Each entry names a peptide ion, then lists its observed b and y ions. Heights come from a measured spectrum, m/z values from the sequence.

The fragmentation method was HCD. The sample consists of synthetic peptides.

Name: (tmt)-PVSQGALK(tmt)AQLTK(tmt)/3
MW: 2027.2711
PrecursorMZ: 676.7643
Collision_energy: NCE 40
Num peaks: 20
376.276 100 y1
426.291 38 b2
477.323 39 y2
513.323 22 b3
573.884 8 y6^2+
590.407 39 y3
620.395 31 b8^2+
630.426 15 y7^2+
641.382 12 b4
655.913 14 b9^2+
694.456 19 y9^2+
698.403 22 b5
718.466 22 y4
719.943 39 b10^2+
769.441 30 b6
776.485 12 b11^2+
789.503 36 y5
802.001 30 y11^2+
882.525 19 b7
1146.761 8 y6

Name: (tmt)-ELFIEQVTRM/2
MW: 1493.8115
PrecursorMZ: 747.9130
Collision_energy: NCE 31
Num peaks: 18
150.058 4 y1
306.159 9 y2
359.213 72 b1
407.207 11 y3
472.297 50 b2
506.276 6 y4
619.365 50 b3
634.334 50 y5
673.388 100 b9^2+
732.449 52 b4
763.377 26 y6
861.492 52 b5
876.461 18 y7
989.551 30 b6
1023.529 30 y8
1088.619 12 b7
1136.613 30 y9
1189.667 4 b8

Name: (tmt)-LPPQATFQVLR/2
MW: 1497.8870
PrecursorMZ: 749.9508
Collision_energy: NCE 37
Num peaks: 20
175.119 14 y1
288.203 3 y2
343.254 72 b1
387.271 2 y3
440.307 4 b2
515.330 3 y4
530.301 14 y9^2+
578.827 35 y10^2+
662.398 4 y5
665.418 3 b4
736.456 3 b5
763.446 8 y6
834.483 16 y7
837.503 3 b6
962.542 9 y8
984.572 2 b7
1059.595 24 y9
1112.630 6 b8
1156.647 100 y10
1211.699 2 b9

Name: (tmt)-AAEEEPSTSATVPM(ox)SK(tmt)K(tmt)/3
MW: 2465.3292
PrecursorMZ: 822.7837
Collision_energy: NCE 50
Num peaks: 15
301.207 58 b1
367.270 8 y2^2+
372.244 53 b2
376.276 24 y1
410.786 4 y3^2+
501.287 88 b3
630.330 100 b4
733.534 7 y2
759.372 98 b5
820.566 6 y3
856.425 5 b6
943.457 5 b7
1044.505 1 b8
1131.537 2 b9
1202.574 2 b10

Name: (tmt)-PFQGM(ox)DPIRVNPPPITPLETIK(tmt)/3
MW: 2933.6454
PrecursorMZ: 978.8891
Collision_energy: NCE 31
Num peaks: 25
376.276 14 y1
489.360 3 y2
590.407 6 y3
602.350 3 b3
644.339 3 b9^2+
669.416 3 y10^2+
717.942 19 y11^2+
719.450 3 y4
750.895 11 b11^2+
799.422 6 b12^2+
921.434 31 b6
929.587 14 y6
1003.540 8 b16^2+
1007.617 100 y16^2+
1030.635 3 y7
1065.130 3 y17^2+
1167.159 3 y19^2+
1173.130 3 b19^2+
1223.654 3 b20^2+
1231.188 3 y20^2+
1240.771 6 y9
1280.196 3 b21^2+
1337.824 8 y10
1434.877 8 y11
1500.783 3 b11

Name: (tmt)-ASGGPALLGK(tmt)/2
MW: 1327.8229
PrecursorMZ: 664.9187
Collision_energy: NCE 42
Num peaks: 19
301.207 77 b1
376.276 65 y1
388.239 42 b2
414.281 4 y6^2+
433.297 100 y2
445.261 38 b3
502.282 65 b4
546.381 63 y3
599.335 14 b5
659.465 26 y4
670.372 92 b6
730.502 7 y5
783.456 67 b7
827.555 21 y6
884.577 13 y7
896.540 26 b8
941.598 10 y8
953.562 10 b9
1028.630 17 y9

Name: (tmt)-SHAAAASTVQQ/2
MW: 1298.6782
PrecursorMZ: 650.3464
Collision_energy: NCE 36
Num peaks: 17
147.076 22 y1
275.135 18 y2
317.202 3 b1
334.190 97 b5^2+
369.708 100 b6^2+
374.203 2 y3
413.224 15 b7^2+
454.261 14 b2
463.748 4 b8^2+
525.298 23 b3
596.335 32 b4
667.372 39 b5
738.410 44 b6
825.442 19 b7
926.489 15 b8
1025.558 9 b9
1153.616 3 b10

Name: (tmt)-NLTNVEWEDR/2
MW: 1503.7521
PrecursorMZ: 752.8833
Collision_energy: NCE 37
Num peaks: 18
175.119 100 y1
290.146 43 y2
344.213 56 b1
419.188 5 y3
457.297 26 b2
558.345 20 b3
605.268 38 y4
672.388 54 b4
734.310 8 y5
771.456 29 b5
833.379 7 y6
900.499 49 b6
947.422 11 y7
1048.469 19 y8
1086.578 7 b7
1161.553 12 y9
1215.621 5 b8
1330.648 13 b9

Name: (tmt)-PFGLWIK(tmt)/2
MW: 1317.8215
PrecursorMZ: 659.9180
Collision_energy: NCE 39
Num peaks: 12
327.223 4 b1
376.276 100 y1
474.291 31 b2
489.360 51 y2
531.313 43 b3
644.397 62 b4
675.439 60 y3
788.523 11 y4
830.476 37 b5
845.545 24 y5
943.560 19 b6
992.613 12 y6

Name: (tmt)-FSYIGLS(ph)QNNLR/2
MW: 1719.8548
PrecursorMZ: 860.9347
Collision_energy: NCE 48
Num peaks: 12
175.119 72 y1
288.203 18 y2
377.239 68 b1
402.246 13 y3
406.177 2 y6^2+
464.271 100 b2
516.289 9 y4
627.334 90 b3
644.347 8 y5
740.418 32 b4
797.440 42 b5
910.524 4 b6